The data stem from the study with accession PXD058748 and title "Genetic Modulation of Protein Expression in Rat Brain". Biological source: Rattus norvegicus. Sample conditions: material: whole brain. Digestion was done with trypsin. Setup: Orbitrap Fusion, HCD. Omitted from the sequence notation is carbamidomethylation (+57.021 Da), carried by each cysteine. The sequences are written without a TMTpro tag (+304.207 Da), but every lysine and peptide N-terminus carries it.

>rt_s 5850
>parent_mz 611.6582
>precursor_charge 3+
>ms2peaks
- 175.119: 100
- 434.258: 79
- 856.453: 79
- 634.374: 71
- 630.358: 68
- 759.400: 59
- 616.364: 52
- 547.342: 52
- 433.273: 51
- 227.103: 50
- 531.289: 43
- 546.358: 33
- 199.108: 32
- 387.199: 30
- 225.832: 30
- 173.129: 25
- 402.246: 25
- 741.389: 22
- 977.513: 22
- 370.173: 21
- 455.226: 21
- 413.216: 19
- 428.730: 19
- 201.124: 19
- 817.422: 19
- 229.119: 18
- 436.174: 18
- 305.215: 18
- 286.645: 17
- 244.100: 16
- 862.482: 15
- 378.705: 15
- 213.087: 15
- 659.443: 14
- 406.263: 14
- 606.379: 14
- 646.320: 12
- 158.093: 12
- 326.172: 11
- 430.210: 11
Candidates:
1) ELSLDDPEVEQVR (confidence 99%)
Modified residues: only the fixed ones
Matched intensity: 74%
Bond coverage: 10 of 12
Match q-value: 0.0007
From protein: Alanyl-tRNA editing protein Aarsd1 (Aarsd1, Q5XI97)
Residues: 172-184
Peak assignments:
| m/z | ion |
|---|---|
| 175.119 | y1+ |
| 402.246 | y3+ |
| 531.289 | y4+ |
| 630.358 | y5+ |
| 759.400 | y6+ |
| 856.453 | y7+ |
| 428.730 | y7++ |
| 434.258 | b1+ |
| 547.342 | b2+ |
| 634.374 | b3+ |
| 862.482 | b5+ |
| 977.513 | b6+ |
| 158.093 | y1-NH3+ |
| 741.389 | y6-H2O+ |
| 616.364 | b3-H2O+ |
| 406.263 | a1+ |
| 606.379 | a3+ |
| 173.129 | int LS-CO |
| 199.108 | int PE-CO |
| 201.124 | int LS |
| 213.087 | int DP |
| 227.103 | int PE |
| 229.119 | int LD |
| 326.172 | int PEV |
| 305.215 | tag ion |